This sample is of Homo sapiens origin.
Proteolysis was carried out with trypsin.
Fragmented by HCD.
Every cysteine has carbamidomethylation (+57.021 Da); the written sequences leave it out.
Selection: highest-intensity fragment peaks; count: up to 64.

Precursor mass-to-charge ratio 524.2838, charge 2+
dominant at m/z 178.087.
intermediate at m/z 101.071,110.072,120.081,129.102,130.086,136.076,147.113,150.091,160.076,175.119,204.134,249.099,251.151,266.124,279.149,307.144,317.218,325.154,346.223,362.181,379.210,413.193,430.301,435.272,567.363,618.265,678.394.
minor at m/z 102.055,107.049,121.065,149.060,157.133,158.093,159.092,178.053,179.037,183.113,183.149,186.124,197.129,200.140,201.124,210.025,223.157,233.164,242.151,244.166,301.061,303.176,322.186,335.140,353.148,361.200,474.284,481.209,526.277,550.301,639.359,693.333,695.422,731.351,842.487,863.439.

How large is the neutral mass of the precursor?
The neutral mass is 1046.553 Da, from (m/z − 1.00728) × 2.

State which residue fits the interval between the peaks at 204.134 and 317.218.
Gap: 113.084 | Match: leucine or isoleucine (L/I) | Residue mass: 113.084

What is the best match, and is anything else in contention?
(+42.01)-YFQHLLGK
Probability: 99%

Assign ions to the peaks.
101.07 [imm. Q]; 110.07 [imm. H]; 120.08 [imm. F]; 129.10 [y1-H2O+]; 130.09 [y1-NH3+]; 136.08 [imm. Y]; 147.11 [y1+]; 178.09 [a1+]; 186.12 [y2-H2O+]; 204.13 [y2+]; 223.16 [internal HL-CO]; 251.15 [internal HL]; 266.12 [internal QH]; 317.22 [y3+]; 325.15 [a2+]; 335.14 [b2-H2O+]; 353.15 [b2+]; 379.21 [internal QHL]; 413.19 [internal FQH]; 430.30 [y4+]; 481.21 [b3+]; 526.28 [internal FQHL]; 567.36 [y5+]; 618.27 [b4+]; 678.39 [y6-NH3+]; 695.42 [y6+]; 731.35 [b5+]; 842.49 [y7+]

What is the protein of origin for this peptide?
Hypoxia up-regulated protein 1 (HYOU1, Q9Y4L1), residues 99 to 106.

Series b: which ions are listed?
b2, b3, b4 and b5.

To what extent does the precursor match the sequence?
Expected m/z 524.2847; deviation -1.8 ppm.